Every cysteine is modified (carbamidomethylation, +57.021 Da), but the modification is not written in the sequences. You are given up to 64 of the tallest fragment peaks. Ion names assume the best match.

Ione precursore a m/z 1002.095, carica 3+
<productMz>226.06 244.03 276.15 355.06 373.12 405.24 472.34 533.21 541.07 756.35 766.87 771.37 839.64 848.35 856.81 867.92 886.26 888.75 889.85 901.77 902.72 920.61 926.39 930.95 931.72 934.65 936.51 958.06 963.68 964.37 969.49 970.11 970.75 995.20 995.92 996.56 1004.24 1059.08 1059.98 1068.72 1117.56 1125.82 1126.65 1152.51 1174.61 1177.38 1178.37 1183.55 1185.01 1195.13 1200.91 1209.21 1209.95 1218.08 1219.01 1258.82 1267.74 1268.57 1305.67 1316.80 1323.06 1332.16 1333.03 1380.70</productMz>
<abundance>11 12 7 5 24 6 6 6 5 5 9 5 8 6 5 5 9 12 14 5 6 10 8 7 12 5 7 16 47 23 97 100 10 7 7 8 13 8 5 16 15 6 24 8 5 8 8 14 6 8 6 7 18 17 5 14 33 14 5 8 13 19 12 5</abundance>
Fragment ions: [(226.06, "b2-H2O"), (244.03, "b2"), (276.15, "y2"), (373.12, "b3"), (405.24, "y3"), (472.34, "b4"), (533.21, "y4"), (771.37, "b7-H3PO4"), (839.64, "y13++"), (963.68, "y23+++"), (969.49, "precursor-H3PO4+++"), (1004.24, "y16++"), (1059.08, "b18-H3PO4++"), (1068.72, "y17++"), (1174.61, "y19-H2O++"), (1177.38, "y9"), (1178.37, "y9 iso1"), (1183.55, "y19++"), (1218.08, "y20-H3PO4++"), (1305.67, "y10"), (1332.16, "y22-H3PO4++"), (1380.70, "b23-H3PO4++")]
Proposed peptides: {"DKEVS[+79.9663]DDEAEEKEDKEEEKEKEEK": "very strong"}
Mods: phosphorylation on S5 | Chemical formula: C118H191N30O59P | Theoretical neutral mass: 3003.2605 Da | Explained intensity: 40% | From protein: Heat shock protein HSP 90-alpha (HSP90AA1, P07900) | Residues: 227-250 | Species: Homo sapiens

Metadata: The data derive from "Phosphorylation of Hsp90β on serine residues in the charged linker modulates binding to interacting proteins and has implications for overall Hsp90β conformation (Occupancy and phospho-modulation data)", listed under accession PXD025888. Material from Homo sapiens was analysed. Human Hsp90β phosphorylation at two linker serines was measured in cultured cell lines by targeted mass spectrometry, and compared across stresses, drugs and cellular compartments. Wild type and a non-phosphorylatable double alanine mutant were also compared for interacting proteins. The instrument used was Orbitrap Fusion. Fragment tolerance: 0.5 m/z.